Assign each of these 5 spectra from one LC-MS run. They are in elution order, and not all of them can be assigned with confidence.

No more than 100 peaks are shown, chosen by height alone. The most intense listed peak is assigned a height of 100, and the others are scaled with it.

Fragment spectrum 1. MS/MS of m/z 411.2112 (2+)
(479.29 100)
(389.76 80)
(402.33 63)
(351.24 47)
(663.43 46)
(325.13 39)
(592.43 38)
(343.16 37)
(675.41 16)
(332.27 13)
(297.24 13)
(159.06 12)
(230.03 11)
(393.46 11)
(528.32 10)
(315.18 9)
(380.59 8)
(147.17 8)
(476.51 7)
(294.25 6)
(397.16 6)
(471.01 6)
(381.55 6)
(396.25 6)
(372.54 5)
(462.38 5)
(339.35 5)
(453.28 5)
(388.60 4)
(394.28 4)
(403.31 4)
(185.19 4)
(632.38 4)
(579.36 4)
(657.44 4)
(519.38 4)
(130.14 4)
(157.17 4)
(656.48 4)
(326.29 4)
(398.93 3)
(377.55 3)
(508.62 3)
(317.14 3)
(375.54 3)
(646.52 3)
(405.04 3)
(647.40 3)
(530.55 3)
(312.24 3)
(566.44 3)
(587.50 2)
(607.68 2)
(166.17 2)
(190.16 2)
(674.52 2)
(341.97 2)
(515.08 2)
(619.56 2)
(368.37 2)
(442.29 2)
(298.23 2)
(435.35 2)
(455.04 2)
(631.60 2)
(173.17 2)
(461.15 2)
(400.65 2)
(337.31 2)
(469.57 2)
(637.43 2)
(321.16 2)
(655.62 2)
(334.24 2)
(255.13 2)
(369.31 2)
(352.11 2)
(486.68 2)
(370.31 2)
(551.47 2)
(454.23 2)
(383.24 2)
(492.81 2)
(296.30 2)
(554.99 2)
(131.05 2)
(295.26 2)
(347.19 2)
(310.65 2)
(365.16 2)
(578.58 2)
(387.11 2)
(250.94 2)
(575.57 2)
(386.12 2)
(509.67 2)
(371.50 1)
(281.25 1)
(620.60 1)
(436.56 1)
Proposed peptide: (+43.01)-DAIQGFK
Conf.: probable
Competing matches: none in contention
Backbone bonds with an ion: 6 of 6
Protein match: Acetoin:2,6-dichlorophenolindophenol oxidoreductase subunit alpha (acoA, O31404)
Fragment matches:
y1-NH3+: 130.14
y1+: 147.17
b1+: 159.06
b2+: 230.03
y2+: 294.25
a3+: 315.18
b3-H2O+: 325.13
y6++: 332.27
b3+: 343.16
y3+: 351.24
y3+ isotope: 352.11
precursor-H2O++: 402.33
b4-H2O+: 453.28
y4+: 479.29
b5+: 528.32
y5+: 592.43
y6+: 663.43
b6+: 675.41

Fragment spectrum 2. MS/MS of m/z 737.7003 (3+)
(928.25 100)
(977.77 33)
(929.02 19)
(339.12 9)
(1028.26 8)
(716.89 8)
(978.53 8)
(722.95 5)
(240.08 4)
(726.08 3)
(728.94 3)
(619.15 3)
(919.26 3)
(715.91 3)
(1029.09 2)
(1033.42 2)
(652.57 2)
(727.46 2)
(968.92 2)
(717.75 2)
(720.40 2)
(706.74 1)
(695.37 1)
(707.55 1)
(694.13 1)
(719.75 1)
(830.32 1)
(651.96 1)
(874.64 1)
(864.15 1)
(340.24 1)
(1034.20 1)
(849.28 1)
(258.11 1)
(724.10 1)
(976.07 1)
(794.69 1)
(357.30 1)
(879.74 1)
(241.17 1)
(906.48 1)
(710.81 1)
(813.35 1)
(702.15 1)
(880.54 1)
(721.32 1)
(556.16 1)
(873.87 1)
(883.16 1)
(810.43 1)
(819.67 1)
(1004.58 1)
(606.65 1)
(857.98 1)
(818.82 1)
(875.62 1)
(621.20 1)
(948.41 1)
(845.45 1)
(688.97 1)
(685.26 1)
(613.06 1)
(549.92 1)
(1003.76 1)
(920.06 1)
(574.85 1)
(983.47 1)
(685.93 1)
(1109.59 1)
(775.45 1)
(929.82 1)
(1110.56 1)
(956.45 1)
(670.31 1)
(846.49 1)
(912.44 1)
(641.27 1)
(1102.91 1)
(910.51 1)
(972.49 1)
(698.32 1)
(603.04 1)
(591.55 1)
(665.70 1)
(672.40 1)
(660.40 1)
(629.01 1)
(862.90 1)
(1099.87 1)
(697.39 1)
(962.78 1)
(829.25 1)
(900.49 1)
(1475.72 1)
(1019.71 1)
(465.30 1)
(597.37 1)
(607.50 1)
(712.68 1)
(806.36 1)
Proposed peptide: (+57.02)-VTVPVAIHLDHGSSFESC(+57.02)AK
Conf.: unlikely
Competing matches: none in contention
Fragment matches:
b2-H2O+: 240.08
b3-H2O+: 339.12
y17+++: 619.15
y13-H2O++: 728.94
y17++: 928.25
y18++: 977.77
y19++: 1028.26

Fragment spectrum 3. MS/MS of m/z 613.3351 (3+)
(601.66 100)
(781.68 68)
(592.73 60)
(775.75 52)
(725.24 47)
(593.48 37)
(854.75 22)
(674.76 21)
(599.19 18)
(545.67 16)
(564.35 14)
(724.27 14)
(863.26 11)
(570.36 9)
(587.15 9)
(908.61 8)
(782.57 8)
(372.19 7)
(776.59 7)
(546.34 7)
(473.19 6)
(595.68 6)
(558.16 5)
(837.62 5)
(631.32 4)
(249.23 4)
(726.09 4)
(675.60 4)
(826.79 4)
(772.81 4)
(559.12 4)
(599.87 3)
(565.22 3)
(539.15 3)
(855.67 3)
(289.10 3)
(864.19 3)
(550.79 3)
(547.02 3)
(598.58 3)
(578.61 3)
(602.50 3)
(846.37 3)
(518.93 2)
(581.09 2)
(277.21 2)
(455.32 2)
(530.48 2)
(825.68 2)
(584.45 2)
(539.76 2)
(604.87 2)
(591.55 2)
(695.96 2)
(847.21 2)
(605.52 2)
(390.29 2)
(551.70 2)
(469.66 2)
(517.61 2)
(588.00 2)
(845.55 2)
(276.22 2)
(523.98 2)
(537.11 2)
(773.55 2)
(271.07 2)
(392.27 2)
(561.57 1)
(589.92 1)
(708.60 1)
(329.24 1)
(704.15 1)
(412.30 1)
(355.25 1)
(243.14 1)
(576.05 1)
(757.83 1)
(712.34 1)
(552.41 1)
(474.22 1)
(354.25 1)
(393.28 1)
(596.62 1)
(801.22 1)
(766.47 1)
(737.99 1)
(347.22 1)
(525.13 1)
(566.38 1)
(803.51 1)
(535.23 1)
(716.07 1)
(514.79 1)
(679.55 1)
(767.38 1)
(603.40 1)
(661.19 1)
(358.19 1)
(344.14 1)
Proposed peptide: (+43.01)-SGTTTEPAIAFRIFRK
Conf.: probable
Competing matches: none in contention
Backbone bonds with an ion: 4 of 15
Protein match: Glucose-6-phosphate isomerase (pgi, P80860)
Fragment matches:
b3+: 289.10
b4-H2O+: 372.19
b5-H2O+: 473.19
b5-H2O+ isotope: 474.22
y4-NH3+: 546.34
y15+++: 570.36
y11++: 674.76
y12++: 725.24
y13++: 775.75
y15++: 854.75

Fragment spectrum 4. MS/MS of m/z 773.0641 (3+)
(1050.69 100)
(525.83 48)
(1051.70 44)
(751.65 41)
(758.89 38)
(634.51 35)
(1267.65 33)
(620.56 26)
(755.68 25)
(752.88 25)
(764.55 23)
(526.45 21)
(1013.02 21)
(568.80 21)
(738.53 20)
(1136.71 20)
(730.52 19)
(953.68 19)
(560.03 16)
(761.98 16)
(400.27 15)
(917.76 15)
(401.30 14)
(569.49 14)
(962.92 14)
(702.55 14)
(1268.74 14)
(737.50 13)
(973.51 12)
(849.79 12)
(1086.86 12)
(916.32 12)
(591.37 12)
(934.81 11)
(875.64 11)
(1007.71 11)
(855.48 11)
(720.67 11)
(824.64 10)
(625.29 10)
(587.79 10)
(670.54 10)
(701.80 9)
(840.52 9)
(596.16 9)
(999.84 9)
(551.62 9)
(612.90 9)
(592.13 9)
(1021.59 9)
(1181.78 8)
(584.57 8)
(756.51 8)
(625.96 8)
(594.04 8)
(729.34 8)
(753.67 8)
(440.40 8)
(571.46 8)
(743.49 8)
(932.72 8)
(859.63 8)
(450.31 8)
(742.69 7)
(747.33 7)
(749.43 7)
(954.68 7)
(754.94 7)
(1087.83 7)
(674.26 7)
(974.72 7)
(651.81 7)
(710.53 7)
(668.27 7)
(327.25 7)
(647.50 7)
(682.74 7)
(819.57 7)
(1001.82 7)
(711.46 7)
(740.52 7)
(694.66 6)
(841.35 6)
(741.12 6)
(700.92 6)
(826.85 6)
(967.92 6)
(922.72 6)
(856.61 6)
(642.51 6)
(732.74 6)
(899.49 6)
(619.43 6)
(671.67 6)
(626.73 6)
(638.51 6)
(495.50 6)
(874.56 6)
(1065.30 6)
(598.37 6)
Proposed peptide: (+43.01)-DTVKLHNGVEMPWFGLGVFK
Conf.: possible
Competing matches: DTVK(+43.01)LHNGVEMPWFGLGVFK (possible)
The site of the modification is ambiguous.
Protein match: Glyoxal reductase (yvgN, O32210)
Fragment matches, assuming the first:
y4+: 450.31
y9++: 525.83
b10-H2O++: 560.03
y10++: 591.37
y6+: 620.56
b11++: 634.51
b6+: 737.50
b14-H2O++: 840.52
b14++: 849.79
y15++: 859.63
y16++: 916.32
b16++: 934.81
y8+: 953.68
y8+ isotope: 954.68
b9+: 1007.71
y9+: 1050.69
y9+ isotope: 1051.70
b10+: 1136.71
y10+: 1181.78
b11+: 1267.65
b11+ isotope: 1268.74

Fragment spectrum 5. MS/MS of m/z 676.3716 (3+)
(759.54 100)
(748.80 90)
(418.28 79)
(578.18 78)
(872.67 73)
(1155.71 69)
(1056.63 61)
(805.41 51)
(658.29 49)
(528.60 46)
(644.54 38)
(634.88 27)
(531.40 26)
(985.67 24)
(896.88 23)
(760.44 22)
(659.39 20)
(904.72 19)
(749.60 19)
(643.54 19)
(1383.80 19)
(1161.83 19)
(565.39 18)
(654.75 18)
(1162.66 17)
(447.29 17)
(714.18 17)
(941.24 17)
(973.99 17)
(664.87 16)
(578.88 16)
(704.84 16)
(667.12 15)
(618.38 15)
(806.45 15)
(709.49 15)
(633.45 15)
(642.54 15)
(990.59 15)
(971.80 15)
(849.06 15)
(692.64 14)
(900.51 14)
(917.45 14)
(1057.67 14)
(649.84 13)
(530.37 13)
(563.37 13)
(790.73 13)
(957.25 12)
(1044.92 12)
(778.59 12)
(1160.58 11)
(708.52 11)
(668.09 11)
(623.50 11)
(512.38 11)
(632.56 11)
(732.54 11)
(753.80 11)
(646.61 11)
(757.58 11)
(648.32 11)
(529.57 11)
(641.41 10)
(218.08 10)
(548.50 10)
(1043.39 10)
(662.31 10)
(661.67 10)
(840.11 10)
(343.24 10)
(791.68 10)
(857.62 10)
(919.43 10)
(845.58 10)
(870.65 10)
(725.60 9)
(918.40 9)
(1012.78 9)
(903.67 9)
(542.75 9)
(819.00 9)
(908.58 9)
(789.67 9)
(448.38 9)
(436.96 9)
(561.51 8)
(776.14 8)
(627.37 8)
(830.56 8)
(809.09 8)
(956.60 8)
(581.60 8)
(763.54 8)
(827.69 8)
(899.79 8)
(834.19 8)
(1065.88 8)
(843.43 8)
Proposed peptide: (+43.01)-ADLEERLDAVLDILSIAK
Conf.: possible
Competing matches: (+43.01)-ADLEERLDAVLDIISIAK (possible)
The sequence fits with Ile and with Leu.
Fragment matches, assuming the first:
b3+: 343.24
y4+: 418.28
b9++: 528.60
y5+: 531.40
b10++: 578.18
b11++: 634.88
y6+: 644.54
b12++: 692.64
y13++: 714.18
b13++: 748.80
y7+: 759.54
y7+ isotope: 760.44
y14++: 778.59
b14++: 805.41
y15-H2O++: 834.19
y15++: 843.43
b15++: 849.06
y8+: 872.67
y16++: 899.79
b17++: 941.24
y17++: 957.25
y9+: 971.80
b9+: 1056.63
b9+ isotope: 1057.67
b10+: 1155.71
b12+: 1383.80

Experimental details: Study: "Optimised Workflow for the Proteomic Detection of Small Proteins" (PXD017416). Source species: Bacillus subtilis subsp. subtilis str. 168. The peptides come from proteins digested with trypsin. The data were collected using CID fragmentation. Low-resolution MS/MS; allow 0.5 m/z on fragment masses.